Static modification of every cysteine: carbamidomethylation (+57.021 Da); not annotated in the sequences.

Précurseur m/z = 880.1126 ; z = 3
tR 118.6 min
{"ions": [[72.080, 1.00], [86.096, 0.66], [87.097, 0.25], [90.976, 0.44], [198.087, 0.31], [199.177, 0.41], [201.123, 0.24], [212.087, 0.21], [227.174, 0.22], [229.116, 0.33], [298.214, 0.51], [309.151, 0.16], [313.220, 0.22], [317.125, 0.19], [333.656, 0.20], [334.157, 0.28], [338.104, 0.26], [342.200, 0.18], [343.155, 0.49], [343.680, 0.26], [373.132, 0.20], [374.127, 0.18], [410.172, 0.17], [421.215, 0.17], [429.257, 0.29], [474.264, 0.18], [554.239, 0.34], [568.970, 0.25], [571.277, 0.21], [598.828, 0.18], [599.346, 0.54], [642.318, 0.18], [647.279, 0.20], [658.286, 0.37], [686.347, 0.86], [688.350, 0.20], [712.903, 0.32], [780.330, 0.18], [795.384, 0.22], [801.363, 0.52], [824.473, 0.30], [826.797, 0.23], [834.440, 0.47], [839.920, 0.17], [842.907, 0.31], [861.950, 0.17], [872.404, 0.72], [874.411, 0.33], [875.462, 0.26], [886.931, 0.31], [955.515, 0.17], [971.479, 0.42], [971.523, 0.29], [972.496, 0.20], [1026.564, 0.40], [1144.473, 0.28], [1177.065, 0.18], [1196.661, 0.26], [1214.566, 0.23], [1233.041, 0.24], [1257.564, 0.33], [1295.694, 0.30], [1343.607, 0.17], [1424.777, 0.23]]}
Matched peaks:
mz,ion
474.264,y4
686.347,y6 +PD
343.680,y6^2+
801.363,y7 +D
872.404,y8 +A
971.479,y9 +V
1214.566,y11 +NE
1343.607,y12 +E
227.174,b2 +LL
298.214,b3 +A
955.515,b9
1026.564,b10 +A
1196.661,b12 +GL
1424.777,b14 +VE
571.277,y5-18
199.177,a2
317.125,internal MAN
342.200,internal LVE
373.132,internal ENE
72.080,imm(V)
86.096,imm(L/I)
Rank 1: LLALMANEVAGLVENEVADPDAIDR
Assignment confidence: 90%

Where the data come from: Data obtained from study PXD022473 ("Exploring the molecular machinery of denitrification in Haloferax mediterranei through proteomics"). Sample origin: Haloferax mediterranei ATCC 33500. The protease used was trypsin. Fragmented using CID.